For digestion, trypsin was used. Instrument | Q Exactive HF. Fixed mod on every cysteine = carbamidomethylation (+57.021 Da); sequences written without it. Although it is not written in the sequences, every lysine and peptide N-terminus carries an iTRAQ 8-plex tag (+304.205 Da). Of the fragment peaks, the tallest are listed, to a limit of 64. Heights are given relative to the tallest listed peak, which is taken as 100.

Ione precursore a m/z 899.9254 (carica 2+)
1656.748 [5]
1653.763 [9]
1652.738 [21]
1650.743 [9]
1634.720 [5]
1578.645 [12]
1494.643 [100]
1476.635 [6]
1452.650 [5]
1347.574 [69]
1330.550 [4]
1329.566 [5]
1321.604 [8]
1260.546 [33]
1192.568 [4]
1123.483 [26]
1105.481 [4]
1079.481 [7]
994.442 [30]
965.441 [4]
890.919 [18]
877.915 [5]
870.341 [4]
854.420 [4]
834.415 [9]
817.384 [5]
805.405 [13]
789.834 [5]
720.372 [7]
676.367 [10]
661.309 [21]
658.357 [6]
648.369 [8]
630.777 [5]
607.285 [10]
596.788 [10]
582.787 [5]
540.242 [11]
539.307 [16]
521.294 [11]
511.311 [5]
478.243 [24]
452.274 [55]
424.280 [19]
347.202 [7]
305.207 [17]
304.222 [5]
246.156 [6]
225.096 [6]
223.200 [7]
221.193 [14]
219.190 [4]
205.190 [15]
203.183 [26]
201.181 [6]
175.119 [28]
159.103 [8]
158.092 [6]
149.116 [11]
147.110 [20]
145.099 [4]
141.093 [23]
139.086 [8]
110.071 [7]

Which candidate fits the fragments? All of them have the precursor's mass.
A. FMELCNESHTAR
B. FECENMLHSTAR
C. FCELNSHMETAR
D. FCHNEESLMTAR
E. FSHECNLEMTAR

E. Matches (b and y ions) = 6 for A, 6 for B, 9 for C, 9 for D and 24 for E.

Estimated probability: 99%
Assignments:
m/z 110.071: immonium H
m/z 158.092: y1-17
m/z 175.119: y1
m/z 225.096: int. SH
m/z 246.156: y2
m/z 347.202: y3
m/z 424.280: a1
m/z 452.274: b1
m/z 478.243: y4
m/z 511.311: a2
m/z 521.294: b2-18
m/z 539.307: b2
m/z 540.242: b6^2+
m/z 596.788: b7^2+
m/z 607.285: y5
m/z 630.777: y10^2+
m/z 648.369: a3
m/z 658.357: b3-18
m/z 661.309: b8^2+
m/z 676.367: b3
m/z 720.372: y6
m/z 805.405: b4
m/z 817.384: y7-17
m/z 834.415: y7
m/z 890.919: p-18^2+
m/z 965.441: b5
m/z 994.442: y8
m/z 1079.481: b6
m/z 1105.481: y9-18
m/z 1123.483: y9
m/z 1192.568: b7
m/z 1260.546: y10
m/z 1321.604: b8
m/z 1329.566: y11-18
m/z 1330.550: y11-17
m/z 1347.574: y11
m/z 1452.650: b9